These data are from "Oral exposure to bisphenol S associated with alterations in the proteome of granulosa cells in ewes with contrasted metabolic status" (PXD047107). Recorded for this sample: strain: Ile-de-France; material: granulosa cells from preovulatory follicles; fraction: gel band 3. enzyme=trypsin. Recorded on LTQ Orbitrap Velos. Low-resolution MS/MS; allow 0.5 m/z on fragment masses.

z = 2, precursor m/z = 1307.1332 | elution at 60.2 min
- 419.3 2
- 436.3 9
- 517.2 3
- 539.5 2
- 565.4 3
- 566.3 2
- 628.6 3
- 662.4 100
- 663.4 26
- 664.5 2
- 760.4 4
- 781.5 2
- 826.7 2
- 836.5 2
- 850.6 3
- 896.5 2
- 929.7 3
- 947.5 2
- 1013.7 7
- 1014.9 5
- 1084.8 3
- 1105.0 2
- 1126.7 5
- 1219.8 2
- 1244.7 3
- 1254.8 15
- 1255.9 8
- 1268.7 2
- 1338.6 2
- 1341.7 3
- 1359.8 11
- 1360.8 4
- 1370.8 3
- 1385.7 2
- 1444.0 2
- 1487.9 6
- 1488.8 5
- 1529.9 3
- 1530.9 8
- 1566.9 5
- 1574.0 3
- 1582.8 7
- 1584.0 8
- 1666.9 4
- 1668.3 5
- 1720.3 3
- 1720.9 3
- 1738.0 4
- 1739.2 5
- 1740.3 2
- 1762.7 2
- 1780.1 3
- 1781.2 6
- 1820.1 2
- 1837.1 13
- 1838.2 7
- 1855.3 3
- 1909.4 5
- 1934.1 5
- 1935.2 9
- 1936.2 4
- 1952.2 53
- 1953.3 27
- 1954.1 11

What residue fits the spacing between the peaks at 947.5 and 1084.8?
Peak-to-peak difference 137.3; matches histidine (H), residue mass 137.1.

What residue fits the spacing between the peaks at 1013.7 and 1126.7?
The observed gap, 113.0, agrees with the residue mass of leucine or isoleucine (L/I), 113.1.

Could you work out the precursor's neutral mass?
Take the m/z, subtract 1.00728, multiply what remains by 2, and you get 2612.252 Da.

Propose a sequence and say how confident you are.
1. GTFAQLSELHC(+57.02)DKLHVDPENFR, 0.99

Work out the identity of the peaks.
  419.3 y3-NH3
  436.3 y3
  565.4 y4
  662.4 y5
  663.4 y5 13C
  760.4 y6-NH3
  929.7 b9-H2O
  947.5 b9
  1013.7 y8
  1084.8 b10
  1126.7 y9
  1244.7 b11
  1254.8 y10
  1255.9 y10 13C
  1341.7 b12-H2O
  1359.8 b12
  1360.8 b12 13C
  1487.9 b13
  1488.8 b13 13C
  1529.9 y12
  1582.8 b14-H2O
  1584.0 b14-NH3
  1666.9 y13
  1720.9 b15-NH3
  1738.0 b15
  1780.1 y14
  1820.1 b16-NH3
  1837.1 b16
  1838.2 b16 13C
  1934.1 b17-H2O
  1935.2 b17-NH3
  1936.2 b17-NH3 13C
  1952.2 b17
  1953.3 b17 13C

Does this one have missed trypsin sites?
The sequence shows 1: after K13.

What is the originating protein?
Hemoglobin subunit beta-C (HBBC, P68056), residues 79 to 100; number of other genes with the same peptide: 5.

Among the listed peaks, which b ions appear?
b9, b10, b11, b12, b13, b15, b16 and b17.

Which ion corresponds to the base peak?
The signal at m/z 662.4 is annotated y5: the last 5 residues (PENFR), charge 1+.